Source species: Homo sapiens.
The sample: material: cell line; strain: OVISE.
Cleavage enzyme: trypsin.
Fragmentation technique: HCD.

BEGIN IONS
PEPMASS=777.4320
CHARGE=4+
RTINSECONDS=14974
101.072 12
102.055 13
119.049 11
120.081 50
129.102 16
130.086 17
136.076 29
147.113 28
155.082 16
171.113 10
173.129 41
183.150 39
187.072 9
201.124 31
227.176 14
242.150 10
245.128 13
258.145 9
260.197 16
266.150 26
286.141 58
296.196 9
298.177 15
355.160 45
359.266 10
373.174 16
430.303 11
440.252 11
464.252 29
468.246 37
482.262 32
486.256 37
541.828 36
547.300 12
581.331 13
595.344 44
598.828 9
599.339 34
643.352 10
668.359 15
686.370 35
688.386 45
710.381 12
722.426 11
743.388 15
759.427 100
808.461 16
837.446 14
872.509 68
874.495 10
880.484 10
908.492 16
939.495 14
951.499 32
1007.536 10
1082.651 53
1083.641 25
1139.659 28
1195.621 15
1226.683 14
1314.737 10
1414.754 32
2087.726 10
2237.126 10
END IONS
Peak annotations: 759.427: y(7); 872.509: y(8); 286.141: b(3); 1082.651: y(10); 120.081: F immonium; 355.160: b(4)-H2O; 688.386: y(6); 173.129: int. IS-CO; 486.256: b(5); 468.246: b(5)-H2O; 541.828: y(10) 2+; 686.370: b(7); 599.339: b(6); 1414.754: y(14); 951.499: b(10); 201.124: int. IS; 1139.659: y(11); 147.113: y(1); 266.150: int. PPA; 130.086: y(1)-NH3; 373.174: b(4); 155.082: int. GP; 260.197: y(2); 129.102: y(1)-H2O; 1195.621: b(12); 668.359: b(7)-H2O; 298.177: int. ISP; 1226.683: y(12); 227.176: int. LI; 581.331: b(6)-H2O; 102.055: E immonium; 245.128: int. PF; 430.303: y(4); 359.266: y(3); 880.484: b(9); 171.113: int. GI; 187.072: int. DA; 258.145: a(3)
Proposed peptide: DGISLISPPAPFLVDAVTSSGPILAEEAVLK
Est. probability: 99%
Elemental formula: C142H232N32O45; Share of listed intensity explained: 71%; Backbone bonds with an ion: 19 of 30; Protein match: Band 4.1-like protein 5 (EPB41L5, Q9HCM4); Residues: 694-724; Organism: Homo sapiens; Observed mass: 3105.699 Da; Order taken from the database: D1-I3, P11-F12, L13-V17, T18-S19, P22-I23